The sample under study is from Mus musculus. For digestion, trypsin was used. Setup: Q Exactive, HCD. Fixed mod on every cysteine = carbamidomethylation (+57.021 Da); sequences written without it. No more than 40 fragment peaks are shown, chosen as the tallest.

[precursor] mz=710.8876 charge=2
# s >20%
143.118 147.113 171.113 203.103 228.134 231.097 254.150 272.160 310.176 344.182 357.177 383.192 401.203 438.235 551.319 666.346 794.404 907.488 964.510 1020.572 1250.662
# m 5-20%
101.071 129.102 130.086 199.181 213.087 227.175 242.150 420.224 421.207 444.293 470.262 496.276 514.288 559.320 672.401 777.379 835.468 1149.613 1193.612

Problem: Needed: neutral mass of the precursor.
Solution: Subtract 1.00728 from the m/z and multiply the result by 2: 1419.761 Da.

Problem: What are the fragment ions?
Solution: [(147.11, "y1 +K"), (310.18, "y2 +Y"), (438.24, "y3 +Q"), (551.32, "y4 +I"), (666.35, "y5 +D"), (794.40, "y6 +Q"), (907.49, "y7 +L"), (1020.57, "y8 +I"), (1149.61, "y9 +E"), (1250.66, "y10 +T"), (171.11, "b2 +AV"), (272.16, "b3 +T"), (401.20, "b4 +E"), (514.29, "b5 +I"), (129.10, "y1-H2O"), (130.09, "y1-NH3"), (420.22, "y3-H2O"), (421.21, "y3-NH3"), (777.38, "y6-NH3"), (254.15, "b3-H2O"), (383.19, "b4-H2O"), (496.28, "b5-H2O"), (143.12, "a2"), (199.18, "IL-CO internal"), (203.10, "TE-CO internal"), (213.09, "TE-H2O internal"), (227.18, "IL internal"), (231.10, "TE internal"), (242.15, "LQ internal"), (344.18, "TEI internal"), (357.18, "LQD internal"), (470.26, "ILQD internal"), (101.07, "Imm-Q")]

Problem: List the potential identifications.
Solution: AVTEILQDIQYK
Probability: 99%

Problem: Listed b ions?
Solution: b2, b3, b4 and b5.

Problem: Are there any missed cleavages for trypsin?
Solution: There are none.